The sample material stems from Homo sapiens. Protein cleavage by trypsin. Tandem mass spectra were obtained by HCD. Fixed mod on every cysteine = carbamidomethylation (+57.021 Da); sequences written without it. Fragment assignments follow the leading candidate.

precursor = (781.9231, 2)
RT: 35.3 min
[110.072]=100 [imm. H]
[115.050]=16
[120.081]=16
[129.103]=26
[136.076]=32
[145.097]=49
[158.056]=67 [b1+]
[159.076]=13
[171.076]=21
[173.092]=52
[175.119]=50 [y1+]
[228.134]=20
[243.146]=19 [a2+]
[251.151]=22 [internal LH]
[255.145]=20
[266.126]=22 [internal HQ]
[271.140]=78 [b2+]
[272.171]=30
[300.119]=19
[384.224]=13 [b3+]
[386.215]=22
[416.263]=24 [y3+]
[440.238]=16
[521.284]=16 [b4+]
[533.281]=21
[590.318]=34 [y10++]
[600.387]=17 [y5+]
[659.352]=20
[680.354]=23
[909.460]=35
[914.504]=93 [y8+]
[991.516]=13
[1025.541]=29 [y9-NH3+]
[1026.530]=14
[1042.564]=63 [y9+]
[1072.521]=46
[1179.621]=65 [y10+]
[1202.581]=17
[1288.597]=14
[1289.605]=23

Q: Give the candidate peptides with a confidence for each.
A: [Carbamyl]-NILHQGQEAILQR (99%)

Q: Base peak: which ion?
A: For m/z 110.072, the assignment is imm. H: the immonium ion of histidine.

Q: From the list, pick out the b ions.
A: b1, b2, b3 and b4.

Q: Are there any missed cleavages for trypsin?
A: None present.

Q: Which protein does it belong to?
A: m7GpppX diphosphatase (DCPS, Q96C86), residues 243 to 255.